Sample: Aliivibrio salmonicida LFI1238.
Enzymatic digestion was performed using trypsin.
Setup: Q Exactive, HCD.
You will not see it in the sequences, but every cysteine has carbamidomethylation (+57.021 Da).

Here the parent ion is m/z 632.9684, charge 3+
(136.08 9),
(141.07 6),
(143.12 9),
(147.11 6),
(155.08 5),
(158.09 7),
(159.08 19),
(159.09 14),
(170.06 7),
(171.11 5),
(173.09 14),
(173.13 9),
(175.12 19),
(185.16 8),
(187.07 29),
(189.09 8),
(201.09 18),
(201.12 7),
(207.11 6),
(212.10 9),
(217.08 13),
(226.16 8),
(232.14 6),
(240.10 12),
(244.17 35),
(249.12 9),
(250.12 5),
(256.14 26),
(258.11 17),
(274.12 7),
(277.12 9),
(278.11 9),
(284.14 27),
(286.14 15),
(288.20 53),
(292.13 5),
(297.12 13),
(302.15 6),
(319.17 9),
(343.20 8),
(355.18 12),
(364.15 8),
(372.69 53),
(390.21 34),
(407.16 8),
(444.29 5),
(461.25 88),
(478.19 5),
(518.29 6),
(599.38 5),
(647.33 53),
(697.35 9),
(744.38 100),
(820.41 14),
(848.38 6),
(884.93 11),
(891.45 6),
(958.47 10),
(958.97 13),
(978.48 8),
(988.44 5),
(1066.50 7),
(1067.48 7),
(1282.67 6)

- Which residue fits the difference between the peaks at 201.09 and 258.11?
  A residue mass of 57.02, that of glycine (G), matches the observed gap of 57.02.

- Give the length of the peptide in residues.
  Length: 18 residues.

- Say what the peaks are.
  136.08 imm. Y, 141.07 internal AS-18, 143.12 internal GI-28, 158.09 y1-17, 159.08 internal AS, 159.09 imm. W, 171.11 internal GI, 173.09 a2, 175.12 y1, 187.07 internal EG, 201.09 b2, 232.14 y2, 240.10 b3-18, 250.12 internal NY-28, 256.14 internal PW-28, 258.11 b3, 278.11 internal NY, 284.14 internal PW, 302.15 y3-17, 319.17 y3, 355.18 internal PWA, 364.15 internal YEA, 372.69 y7^2, 390.21 y4, 407.16 internal NYE, 461.25 y5, 478.19 internal NYEA, 647.33 y6, 744.38 y7, 848.38 b8, 891.45 y8, 978.48 y9, 988.44 b10-18

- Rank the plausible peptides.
  * AEGINYEAASFPWAASGR, 99%

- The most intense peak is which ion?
  Peak m/z 744.38 -> y7: the last 7 residues (PWAASGR), charge 1+.

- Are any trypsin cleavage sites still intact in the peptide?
  None present.

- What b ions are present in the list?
  b2, b3 and b8.

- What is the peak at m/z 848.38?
  The annotation at m/z 848.38 is b8, which stands for the first 8 residues (AEGINYEA), charge 1+.